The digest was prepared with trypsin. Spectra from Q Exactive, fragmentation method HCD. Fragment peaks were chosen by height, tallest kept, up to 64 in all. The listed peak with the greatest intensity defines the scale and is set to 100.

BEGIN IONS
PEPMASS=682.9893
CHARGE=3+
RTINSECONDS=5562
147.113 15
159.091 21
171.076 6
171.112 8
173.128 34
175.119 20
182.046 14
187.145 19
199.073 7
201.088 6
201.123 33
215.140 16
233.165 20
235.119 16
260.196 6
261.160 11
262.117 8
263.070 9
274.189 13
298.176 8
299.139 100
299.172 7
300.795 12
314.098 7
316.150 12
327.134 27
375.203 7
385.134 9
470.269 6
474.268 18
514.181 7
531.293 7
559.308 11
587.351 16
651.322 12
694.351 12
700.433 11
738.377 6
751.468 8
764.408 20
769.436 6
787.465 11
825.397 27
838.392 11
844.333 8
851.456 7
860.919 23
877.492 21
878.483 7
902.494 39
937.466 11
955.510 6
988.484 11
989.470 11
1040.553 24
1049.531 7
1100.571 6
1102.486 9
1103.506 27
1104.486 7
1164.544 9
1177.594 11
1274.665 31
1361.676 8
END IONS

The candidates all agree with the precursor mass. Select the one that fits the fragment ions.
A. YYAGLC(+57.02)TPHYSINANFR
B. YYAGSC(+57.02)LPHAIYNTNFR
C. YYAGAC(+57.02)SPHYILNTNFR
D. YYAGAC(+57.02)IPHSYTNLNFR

C. A count of matched b and y ions gives 4 for A, 5 for B, 11 for C and 6 for D.

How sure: firm, 99%
Peak labels:
175.12: y1
299.14: a2
327.13: b2
651.32: y5
764.41: y6
825.40: y14++
860.92: y15++
877.49: y7
1040.55: y8
1177.59: y9
1274.67: y10
1361.68: y11